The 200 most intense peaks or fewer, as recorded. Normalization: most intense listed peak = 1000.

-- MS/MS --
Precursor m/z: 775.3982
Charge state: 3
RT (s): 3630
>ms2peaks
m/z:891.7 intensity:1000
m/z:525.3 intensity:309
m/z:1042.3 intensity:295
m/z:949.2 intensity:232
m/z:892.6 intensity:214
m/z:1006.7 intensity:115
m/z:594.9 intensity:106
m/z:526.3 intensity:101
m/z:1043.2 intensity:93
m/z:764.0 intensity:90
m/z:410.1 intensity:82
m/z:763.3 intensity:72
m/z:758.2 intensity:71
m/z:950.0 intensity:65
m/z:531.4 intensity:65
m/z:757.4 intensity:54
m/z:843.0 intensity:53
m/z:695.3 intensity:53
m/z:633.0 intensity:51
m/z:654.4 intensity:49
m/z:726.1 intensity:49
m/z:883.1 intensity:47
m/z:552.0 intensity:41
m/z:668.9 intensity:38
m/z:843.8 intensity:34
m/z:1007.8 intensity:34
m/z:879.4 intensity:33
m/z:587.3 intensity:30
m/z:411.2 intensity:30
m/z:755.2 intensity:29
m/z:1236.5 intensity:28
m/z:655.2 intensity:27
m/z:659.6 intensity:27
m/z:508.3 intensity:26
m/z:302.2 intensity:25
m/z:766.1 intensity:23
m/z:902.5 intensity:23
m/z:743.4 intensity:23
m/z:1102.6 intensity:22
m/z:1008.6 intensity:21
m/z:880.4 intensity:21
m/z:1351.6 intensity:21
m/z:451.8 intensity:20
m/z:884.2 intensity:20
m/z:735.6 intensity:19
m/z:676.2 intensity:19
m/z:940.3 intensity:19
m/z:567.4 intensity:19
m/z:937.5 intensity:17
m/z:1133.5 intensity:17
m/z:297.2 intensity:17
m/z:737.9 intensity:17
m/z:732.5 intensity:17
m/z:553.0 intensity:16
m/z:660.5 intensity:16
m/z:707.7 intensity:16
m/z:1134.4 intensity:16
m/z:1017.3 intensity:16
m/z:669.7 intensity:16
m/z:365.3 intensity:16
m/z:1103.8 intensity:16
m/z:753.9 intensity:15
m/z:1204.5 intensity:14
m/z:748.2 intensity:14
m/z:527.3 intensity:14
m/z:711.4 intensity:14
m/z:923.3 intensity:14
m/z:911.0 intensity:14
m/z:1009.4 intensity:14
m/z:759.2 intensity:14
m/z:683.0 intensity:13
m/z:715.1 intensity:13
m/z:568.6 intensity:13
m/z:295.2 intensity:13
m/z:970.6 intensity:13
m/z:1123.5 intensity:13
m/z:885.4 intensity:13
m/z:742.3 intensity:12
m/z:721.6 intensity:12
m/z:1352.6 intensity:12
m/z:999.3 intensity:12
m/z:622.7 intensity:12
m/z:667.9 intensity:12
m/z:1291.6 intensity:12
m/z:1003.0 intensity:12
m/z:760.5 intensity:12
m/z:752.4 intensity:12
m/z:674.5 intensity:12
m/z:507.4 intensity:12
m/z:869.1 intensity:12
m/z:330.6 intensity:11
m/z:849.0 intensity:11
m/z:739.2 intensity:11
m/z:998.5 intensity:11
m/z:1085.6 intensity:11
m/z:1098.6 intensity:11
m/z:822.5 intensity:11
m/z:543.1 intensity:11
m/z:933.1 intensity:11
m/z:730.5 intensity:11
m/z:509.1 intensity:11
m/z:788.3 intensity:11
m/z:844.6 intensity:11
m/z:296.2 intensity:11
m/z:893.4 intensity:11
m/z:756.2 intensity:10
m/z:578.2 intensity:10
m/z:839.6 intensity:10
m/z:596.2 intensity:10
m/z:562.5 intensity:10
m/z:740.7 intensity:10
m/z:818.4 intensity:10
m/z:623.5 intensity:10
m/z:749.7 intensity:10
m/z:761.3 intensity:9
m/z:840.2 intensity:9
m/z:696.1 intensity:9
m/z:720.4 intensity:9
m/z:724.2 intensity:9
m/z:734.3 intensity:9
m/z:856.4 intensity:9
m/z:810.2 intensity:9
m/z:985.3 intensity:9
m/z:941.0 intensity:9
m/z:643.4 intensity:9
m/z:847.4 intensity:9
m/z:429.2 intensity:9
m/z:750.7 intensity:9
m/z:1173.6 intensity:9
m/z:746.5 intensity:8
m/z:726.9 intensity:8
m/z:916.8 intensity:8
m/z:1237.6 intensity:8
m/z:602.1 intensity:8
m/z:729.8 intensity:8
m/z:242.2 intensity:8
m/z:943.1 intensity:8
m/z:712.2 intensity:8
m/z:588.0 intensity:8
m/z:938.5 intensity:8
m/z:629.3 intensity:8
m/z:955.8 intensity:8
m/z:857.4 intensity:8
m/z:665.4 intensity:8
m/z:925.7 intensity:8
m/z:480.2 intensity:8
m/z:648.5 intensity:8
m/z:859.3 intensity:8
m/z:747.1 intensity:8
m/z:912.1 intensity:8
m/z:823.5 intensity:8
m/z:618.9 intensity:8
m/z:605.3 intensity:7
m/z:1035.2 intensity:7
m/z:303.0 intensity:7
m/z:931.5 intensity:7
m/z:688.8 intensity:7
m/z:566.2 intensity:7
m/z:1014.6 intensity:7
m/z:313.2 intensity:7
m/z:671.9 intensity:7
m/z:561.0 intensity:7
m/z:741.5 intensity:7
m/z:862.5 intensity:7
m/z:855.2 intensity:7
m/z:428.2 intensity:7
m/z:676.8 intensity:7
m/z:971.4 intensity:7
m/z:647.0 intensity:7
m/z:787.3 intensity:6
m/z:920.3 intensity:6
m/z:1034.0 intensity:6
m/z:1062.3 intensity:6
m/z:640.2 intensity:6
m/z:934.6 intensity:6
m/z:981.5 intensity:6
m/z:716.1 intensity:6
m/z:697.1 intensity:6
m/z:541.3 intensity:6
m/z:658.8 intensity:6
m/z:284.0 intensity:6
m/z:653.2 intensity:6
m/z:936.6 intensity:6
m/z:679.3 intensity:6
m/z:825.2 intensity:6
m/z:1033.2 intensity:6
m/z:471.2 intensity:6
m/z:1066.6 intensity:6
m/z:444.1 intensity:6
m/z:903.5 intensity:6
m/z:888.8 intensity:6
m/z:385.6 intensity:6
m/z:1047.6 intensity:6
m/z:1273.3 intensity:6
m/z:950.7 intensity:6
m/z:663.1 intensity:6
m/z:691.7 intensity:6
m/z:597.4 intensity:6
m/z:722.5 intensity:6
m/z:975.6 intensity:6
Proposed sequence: QLADDPFSNYASLNEKGSIVR - 99%
PTMs: none
Molecular formula: C101H158N28O35
Theoretical neutral mass: 2323.1444 Da
Precursor mass error: +12.2 ppm
Share of listed intensity explained: 48%
Backbone bonds with an ion: 13 of 20
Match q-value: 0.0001
Measured neutral mass: 2323.173 Da
Order taken from the database: Q1-L2, F7-S8, N14-E15, G17-R21
Fragment assignments: 410.1 b4-H2O | 508.3 y9^2 | 525.3 b5-H2O | 531.4 y5 | 552.0 y10^2 | 587.3 y11^2 | 594.9 y16^3 | 659.6 y6 | 668.9 y12^2 | 695.3 y19^3 | 726.1 y13^2 | 843.0 y15^2 | 891.7 y16^2 | 902.5 y8 | 903.5 y8 iso1 | 949.2 y17^2 | 1006.7 y18^2 | 1042.3 y19^2 | 1102.6 y10

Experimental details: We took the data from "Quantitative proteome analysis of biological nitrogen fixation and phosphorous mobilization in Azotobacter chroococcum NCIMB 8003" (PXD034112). Conditions of this sample: organism: Azotobacter chroococcum; strain: NCIMB 8003; material: cells. Cleaved with trypsin. MS/MS on Orbitrap Fusion, fragmentation by CID. Fragments were measured at unit resolution, so match them within 0.5 m/z.